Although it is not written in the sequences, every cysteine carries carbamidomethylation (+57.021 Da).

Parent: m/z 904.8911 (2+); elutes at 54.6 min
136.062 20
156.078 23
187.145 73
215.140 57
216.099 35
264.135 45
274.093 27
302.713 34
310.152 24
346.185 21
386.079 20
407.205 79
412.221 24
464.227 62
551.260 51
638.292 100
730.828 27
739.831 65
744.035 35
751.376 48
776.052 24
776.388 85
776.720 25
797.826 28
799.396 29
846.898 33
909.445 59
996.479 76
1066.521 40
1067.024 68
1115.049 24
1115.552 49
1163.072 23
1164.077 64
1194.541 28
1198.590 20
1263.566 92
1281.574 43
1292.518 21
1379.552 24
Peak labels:
y1: 156.08
y3: 310.15
y4: 407.21
y5: 464.23
y6: 551.26
y7: 638.29
y8: 751.38
y10: 909.45
y11: 996.48
y13: 1292.52
y14: 1379.55
y16++: 797.83
b2: 215.14
y13-H3PO4: 1194.54
y14-H3PO4: 1281.57
b4-H2O: 412.22
a2: 187.15
internal-SQ: 216.10
Peptide: TLSQSS[Phospho]ESGTLSSGPPGH, 0.95
Molecular formula: C70H114N21O33P; Explained intensity: 50%; Bonds covered: 12 of 17; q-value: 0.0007; Observed mass: 1807.768 Da

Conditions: In terms of species, the sample is from Homo sapiens. Experimental condition: material: brain tissue, perirhinal cortex; clinical group: Alzheimer's disease (Braak stage III-IV); extract: Fe(III)-IMAC phosphopeptide enrichment. Cleaved with trypsin. For these measurements the instrument was Q Exactive HF and fragmentation was done by HCD.